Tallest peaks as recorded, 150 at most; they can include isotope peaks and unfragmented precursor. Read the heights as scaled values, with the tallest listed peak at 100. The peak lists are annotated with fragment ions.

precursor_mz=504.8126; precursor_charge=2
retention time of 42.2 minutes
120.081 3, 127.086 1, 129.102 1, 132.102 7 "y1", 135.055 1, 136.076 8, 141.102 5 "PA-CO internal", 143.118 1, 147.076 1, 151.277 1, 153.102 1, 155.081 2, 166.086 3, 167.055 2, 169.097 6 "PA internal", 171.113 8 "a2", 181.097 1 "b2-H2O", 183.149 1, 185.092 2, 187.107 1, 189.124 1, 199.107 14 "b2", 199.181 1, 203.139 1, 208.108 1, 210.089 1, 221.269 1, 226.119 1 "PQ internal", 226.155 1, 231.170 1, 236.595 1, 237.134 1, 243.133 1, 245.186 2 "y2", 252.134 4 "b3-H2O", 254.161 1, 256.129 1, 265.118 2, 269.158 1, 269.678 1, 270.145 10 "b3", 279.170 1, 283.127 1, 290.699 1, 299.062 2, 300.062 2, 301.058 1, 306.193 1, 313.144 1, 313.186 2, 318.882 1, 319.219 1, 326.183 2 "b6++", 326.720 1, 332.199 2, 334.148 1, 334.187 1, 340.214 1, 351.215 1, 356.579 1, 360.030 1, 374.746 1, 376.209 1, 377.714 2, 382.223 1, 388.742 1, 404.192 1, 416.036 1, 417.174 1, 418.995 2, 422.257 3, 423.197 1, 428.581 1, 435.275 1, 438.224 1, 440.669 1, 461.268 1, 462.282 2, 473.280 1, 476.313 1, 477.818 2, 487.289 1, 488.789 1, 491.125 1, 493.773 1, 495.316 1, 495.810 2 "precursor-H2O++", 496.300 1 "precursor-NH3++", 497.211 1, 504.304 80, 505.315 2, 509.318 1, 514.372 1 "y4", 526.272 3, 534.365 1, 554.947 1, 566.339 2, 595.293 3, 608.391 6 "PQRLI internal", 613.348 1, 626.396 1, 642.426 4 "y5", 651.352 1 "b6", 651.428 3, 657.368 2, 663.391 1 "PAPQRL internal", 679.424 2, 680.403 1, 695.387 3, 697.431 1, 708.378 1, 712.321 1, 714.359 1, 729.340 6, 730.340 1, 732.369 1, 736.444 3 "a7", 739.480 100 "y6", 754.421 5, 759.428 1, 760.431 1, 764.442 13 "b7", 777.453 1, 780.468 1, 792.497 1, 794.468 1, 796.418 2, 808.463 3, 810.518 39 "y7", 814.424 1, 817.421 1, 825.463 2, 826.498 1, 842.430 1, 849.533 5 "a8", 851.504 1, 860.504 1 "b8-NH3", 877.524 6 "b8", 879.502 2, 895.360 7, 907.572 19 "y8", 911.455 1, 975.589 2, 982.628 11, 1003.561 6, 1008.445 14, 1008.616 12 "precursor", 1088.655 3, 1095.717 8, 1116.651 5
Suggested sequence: TPAPQRLIL
Certainty: confident
PTMs: none | Monoisotopic mass: 1007.6128 Da | Mass error: -2.1 ppm | Species: Homo sapiens | Observed mass: 1007.611 Da

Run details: Organism(s): Homo sapiens. Recorded for this sample: strain: C1R.B*07:02; material: B-lymphoblastoid cells; genotype: transfected with HLA-B*07:02; treatment: uninfected; extract: HLA class I peptides immunopurified with W6/32 antibody; fraction: pool 1. Measurement was carried out with no protease digestion. Analysis was carried out on Q Exactive.